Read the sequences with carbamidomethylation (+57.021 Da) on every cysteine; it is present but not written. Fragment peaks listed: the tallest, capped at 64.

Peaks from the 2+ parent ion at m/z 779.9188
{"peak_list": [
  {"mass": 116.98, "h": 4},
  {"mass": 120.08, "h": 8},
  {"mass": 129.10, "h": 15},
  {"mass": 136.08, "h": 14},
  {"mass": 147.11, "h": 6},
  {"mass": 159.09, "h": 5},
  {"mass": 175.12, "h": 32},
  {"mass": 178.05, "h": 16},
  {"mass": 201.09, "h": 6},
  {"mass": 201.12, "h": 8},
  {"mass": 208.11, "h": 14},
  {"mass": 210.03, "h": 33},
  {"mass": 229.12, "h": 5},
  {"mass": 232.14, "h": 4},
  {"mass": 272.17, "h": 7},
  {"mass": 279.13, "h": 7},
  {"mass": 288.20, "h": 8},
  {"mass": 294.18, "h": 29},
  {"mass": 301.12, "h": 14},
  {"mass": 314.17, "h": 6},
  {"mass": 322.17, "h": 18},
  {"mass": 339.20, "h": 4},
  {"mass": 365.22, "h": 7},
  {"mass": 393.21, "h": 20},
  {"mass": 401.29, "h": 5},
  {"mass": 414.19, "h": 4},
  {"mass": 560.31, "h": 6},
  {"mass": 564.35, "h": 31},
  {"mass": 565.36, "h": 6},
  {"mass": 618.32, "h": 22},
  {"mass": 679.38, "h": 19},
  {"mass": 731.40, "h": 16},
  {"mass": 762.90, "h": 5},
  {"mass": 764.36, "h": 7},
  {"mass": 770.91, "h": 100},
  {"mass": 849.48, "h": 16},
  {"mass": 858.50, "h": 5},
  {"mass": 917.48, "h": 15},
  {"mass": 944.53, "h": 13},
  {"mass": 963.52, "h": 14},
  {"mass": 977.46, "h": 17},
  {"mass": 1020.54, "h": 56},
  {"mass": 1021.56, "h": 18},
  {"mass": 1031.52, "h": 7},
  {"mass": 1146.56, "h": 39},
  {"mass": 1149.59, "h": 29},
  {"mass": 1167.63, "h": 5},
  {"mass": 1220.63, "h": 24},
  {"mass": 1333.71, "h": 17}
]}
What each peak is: 136.08 -> imm Y; 175.12 -> y(1)+; 201.09 -> internal AE; 208.11 -> b(2)-H2O+; 288.20 -> y(2)+; 301.12 -> internal EGN; 314.17 -> internal LAE; 322.17 -> b(3)-NH3+; 339.20 -> b(3)+; 393.21 -> b(4)-NH3+; 401.29 -> y(3)+; 564.35 -> y(4)+; 679.38 -> y(5)+; 764.36 -> b(8)-NH3+; 770.91 -> precursor-H2O++; 849.48 -> y(7)+; 963.52 -> y(8)+; 977.46 -> b(10)-H2O+; 1020.54 -> y(9)+; 1149.59 -> y(10)+; 1220.63 -> y(11)+; 1333.71 -> y(12)+
Match: QPLAEGNAVDYLIR (firm)
Elemental formula: C69H111N19O22; Explained intensity: 60%; Bond coverage: 11 of 13; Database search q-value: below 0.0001; Source protein: Nonspecific ribonucleoside hydrolase (nuh, Q9I6Y9); Protein positions: 135-148; Protein's organism: Pseudomonas aeruginosa; Order not fixed by the main ion series: Q1-P2, A8-V9

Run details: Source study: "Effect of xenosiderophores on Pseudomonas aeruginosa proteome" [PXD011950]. Sample: Pseudomonas aeruginosa PAO1. Sample conditions: strain: PAO1; material: cell lysate; medium: iron-starvation medium. Proteins were digested with trypsin. MS used: Q Exactive.